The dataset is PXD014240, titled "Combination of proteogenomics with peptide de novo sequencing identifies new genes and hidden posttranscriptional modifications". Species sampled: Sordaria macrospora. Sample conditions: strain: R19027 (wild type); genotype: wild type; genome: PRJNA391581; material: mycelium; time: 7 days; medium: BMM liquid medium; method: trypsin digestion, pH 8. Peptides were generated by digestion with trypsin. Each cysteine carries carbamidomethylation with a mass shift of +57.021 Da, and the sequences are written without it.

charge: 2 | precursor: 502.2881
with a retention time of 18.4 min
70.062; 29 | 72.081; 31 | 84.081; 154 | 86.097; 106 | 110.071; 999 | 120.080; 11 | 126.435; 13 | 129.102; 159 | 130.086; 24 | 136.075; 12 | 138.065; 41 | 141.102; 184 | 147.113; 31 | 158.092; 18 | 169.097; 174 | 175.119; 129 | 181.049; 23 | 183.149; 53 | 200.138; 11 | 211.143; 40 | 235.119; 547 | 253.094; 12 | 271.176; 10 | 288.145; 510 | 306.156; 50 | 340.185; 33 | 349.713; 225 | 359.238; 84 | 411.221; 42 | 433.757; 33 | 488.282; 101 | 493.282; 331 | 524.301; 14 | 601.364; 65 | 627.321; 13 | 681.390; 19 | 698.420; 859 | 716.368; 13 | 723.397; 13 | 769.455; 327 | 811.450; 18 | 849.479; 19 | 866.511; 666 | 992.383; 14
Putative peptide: HPAPIEALR
Estimated probability: 0.99
Formula: C45H74N14O12 | Mass error: +0.6 ppm | Intensity explained: 91% | Protein: Uncharacterized protein (SMACR_07192, A0A8S8ZLY6) | Protein positions: 299-307 | Protein's organism: Sordaria macrospora | Precursor neutral mass: 1002.562 Da | Order not fixed by the main ion series: none
Assigned peaks: 110.071: immonium H, 698.420: y6, 866.511: y8, 235.119: b2, 288.145: b3-18, 493.282: precursor-18^2, 769.455: y7, 349.713: y6^2, 141.102: internal PA-28, 169.097: internal PA, 175.119: y1, 86.097: immonium L/I, 488.282: y4, 359.238: y3, 601.364: y5, 183.149: internal PI-28, 306.156: b3, 411.221: internal APIE, 211.143: internal PI, 340.185: internal PIE, 433.757: y8^2, 681.390: y6-17, 849.479: y8-17, 811.450: b8-18, 158.092: y1-17, 716.368: b7, 627.321: b6-18, 271.176: y2-17